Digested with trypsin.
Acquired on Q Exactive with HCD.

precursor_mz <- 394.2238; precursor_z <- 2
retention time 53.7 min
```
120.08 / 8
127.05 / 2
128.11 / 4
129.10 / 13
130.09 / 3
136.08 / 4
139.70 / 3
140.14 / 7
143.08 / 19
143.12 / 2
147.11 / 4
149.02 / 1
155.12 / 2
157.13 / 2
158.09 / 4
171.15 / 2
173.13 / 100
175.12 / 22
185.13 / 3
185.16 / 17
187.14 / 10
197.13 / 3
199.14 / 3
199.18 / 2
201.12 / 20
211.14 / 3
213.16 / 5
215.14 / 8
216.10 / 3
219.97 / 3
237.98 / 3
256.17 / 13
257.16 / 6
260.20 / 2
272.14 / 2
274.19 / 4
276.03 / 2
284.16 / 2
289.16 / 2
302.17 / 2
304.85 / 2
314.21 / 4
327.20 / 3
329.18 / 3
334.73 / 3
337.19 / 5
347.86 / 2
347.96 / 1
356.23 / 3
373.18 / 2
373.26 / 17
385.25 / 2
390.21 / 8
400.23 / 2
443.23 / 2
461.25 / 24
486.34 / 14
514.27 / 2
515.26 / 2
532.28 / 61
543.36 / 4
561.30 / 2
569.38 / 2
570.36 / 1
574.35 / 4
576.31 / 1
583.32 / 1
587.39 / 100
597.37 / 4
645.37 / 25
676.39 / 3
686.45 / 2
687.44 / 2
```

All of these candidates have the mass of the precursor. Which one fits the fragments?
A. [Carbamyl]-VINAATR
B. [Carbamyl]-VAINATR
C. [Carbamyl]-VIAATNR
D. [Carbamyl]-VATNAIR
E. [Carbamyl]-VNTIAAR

Chosen: C ([Carbamyl]-VIAATNR). Matched b and y ions per candidate: 5 for A, 5 for B, 9 for C, 3 for D and 3 for E.

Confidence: high
Peak identities: 143.08 [b1+], 158.09 [y1-NH3+], 175.12 [y1+], 256.17 [b2+], 272.14 [y2-NH3+], 289.16 [y2+], 327.20 [b3+], 373.18 [y3-NH3+], 390.21 [y3+], 443.23 [y4-H2O+], 461.25 [y4+], 514.27 [y5-H2O+], 515.26 [y5-NH3+], 532.28 [y5+], 645.37 [y6+]